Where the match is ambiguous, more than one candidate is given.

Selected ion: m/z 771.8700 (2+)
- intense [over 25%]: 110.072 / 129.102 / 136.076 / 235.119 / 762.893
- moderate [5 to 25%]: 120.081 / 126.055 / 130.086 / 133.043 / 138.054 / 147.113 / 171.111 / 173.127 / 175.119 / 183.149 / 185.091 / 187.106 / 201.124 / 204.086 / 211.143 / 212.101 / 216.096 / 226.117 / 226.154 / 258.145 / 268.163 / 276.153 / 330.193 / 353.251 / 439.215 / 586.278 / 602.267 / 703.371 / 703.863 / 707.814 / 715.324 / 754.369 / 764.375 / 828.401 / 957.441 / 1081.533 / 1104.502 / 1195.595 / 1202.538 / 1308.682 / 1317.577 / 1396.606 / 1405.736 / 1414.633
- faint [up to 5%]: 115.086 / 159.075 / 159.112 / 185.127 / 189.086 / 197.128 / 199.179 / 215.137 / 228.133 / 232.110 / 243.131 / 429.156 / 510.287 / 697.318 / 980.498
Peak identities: y1 +K at 147.113, y2 +E at 276.153, y3 +Y at 439.215, y4 +F at 586.278, y10 at 1202.538, y11 +D at 1317.577, y12 +P at 1414.633, y12(2+) at 707.814, b2 +KP at 226.154, b7 at 715.324, b8 +I at 828.401, b9 +E at 957.441, b10 +F at 1104.502, b12 +YE at 1396.606, y1-H2O at 129.102, y1-NH3 at 130.086, y2-H2O at 258.145, b7-H2O at 697.318, int. PDTD at 429.156, immonium F at 120.081, immonium Y at 136.076
Candidate: KPDTDSAIEFYEK (99%)
Error: +0.3 ppm
Share of listed intensity explained: 31%
Cleavages seen: 9 of 12
Source protein: Alpha-SNAP (GL50803_0017224, A8B9B7)
Residues whose order the peaks leave open: T4-A7

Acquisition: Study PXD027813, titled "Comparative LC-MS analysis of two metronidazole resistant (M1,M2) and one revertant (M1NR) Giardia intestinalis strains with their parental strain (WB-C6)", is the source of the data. The sample was prepared from Giardia lamblia ATCC 50803. Conditions of this sample: material: trophozoite cells; medium: TYI-S-33; strain: WB-C6; genotype: parental, metronidazole sensitive. For digestion, trypsin was used. Peptides were fragmented with HCD and the spectra were recorded on Q Exactive Plus.